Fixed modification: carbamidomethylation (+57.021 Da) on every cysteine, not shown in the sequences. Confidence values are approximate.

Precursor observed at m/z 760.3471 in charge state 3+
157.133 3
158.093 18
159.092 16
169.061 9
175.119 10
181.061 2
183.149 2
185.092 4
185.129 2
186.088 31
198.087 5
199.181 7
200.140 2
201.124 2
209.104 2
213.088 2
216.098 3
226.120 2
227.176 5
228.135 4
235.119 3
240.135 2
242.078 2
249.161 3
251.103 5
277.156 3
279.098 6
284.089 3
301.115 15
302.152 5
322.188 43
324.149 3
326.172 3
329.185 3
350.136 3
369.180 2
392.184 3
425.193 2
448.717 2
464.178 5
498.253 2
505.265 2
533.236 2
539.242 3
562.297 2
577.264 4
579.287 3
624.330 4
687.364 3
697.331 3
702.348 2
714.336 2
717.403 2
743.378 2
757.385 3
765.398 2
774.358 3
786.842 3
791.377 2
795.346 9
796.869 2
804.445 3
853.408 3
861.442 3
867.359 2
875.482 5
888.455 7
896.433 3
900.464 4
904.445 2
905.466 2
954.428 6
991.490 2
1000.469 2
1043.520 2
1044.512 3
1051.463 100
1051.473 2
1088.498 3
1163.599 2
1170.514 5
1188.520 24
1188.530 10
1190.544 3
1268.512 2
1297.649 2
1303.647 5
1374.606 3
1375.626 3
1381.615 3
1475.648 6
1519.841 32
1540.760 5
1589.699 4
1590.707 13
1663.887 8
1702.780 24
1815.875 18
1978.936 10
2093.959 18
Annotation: {"y(1)": 175.119, "y(2)": 322.188, "y(5)": 579.287, "y(9)": 1051.463, "y(10)": 1188.520, "y(11)": 1374.606, "y(12)": 1475.648, "y(13)": 1589.699, "y(13)++": 795.346, "y(14)": 1702.780, "y(15)": 1815.875, "y(16)": 1978.936, "y(17)": 2093.959, "b(2)": 186.088, "b(3)": 301.115, "b(4)": 464.178, "b(5)": 577.264, "b(13)++": 786.842, "y(7)-H2O++": 425.193, "y(10)-H2O": 1170.514, "b(2)-NH3": 169.061, "b(3)-NH3": 284.089, "a(2)": 158.093, "int PS": 185.092, "int NT-H2O": 198.087, "int LI-CO": 199.181, "int IN-CO": 200.140, "int NT": 216.098, "int LI": 227.176, "int IN": 228.135, "int HP": 235.119, "int YL-CO": 249.161, "int DY-CO": 251.103, "int YL": 277.156, "int DY": 279.098, "int WH": 324.149, "int INT": 329.185, "int ADY": 350.136, "int DYL": 392.184, "int DYLI": 505.265, "imm W": 159.092}
Peptide: NADYLINTWHPSCQAADFR (firm, 99%)
Share of listed intensity explained: 68%; Protein's organism: Enterobacter cloacae

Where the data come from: Sample organism: Enterobacter cloacae. Cells treated overnight with probe plus NV716 were bead-lysed, clicked to desthiobiotin-PEG3-azide and enriched on streptavidin. Proteins ran briefly into a NuPAGE gel and were trypsin digested. LC-MS/MS ran on a Q Exactive Plus with HCD, label-free quantification. Sample details: strain: ATCC 23355; material: cell lysate; extract: streptavidin enrichment of click-labelled proteins. Peptides were generated by digestion with trypsin. Note that the instrument was Q Exactive Plus. These are deconvoluted peaks, so an ion of higher charge, the precursor included, can appear at its 1+ m/z.